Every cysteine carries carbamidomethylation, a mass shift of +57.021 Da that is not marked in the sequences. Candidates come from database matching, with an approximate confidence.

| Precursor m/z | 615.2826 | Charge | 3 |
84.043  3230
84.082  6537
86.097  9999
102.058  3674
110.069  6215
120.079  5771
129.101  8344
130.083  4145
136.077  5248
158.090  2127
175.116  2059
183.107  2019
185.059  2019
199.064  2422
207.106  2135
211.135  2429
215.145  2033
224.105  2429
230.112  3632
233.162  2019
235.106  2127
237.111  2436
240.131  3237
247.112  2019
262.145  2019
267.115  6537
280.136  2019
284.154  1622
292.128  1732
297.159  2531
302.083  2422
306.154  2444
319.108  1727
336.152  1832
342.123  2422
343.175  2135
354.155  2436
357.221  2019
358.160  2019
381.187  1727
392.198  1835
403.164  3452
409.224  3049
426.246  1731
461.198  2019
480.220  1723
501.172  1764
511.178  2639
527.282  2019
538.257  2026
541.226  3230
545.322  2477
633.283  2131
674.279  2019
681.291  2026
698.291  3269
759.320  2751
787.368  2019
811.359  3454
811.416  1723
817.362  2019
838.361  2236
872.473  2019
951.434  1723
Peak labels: y1 = 175.12 | y2 = 262.15 | y3 = 409.22 | y4 = 538.26 | y5 = 698.29 | y6 = 811.36 | b3(2+) = 158.09 | b6 = 674.28 | b7 = 787.37 | y3-NH3 = 392.20 | y5-NH3 = 681.29 | b2-H2O = 240.13 | b3-H2O = 297.16 | b5-H2O = 541.23 | a1 = 102.06 | internal-ICE = 403.16 | Imm-E-H2O = 84.04 | Imm-K-NH3 = 84.08 | Imm-L/I = 86.10 | Imm-F = 120.08
What it could be:
- EKGEDDIVM[+15.9949]ICEFSR | 0.99
Modifications: oxidation on M9 | Elemental formula: C76H122N20O29S2 | Backbone bonds with an ion: 9 of 14 | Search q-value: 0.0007 | Protein: Chemotaxis protein CheV1 (cheV1, O24864) | Position in protein: 101-115 | Order taken from the database: E1-G3, E4-D6, V8-M9

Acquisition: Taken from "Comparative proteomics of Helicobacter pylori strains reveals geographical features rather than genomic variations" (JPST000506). Recorded for this sample: organism: Helicobacter pylori. Cleavage enzyme: trypsin.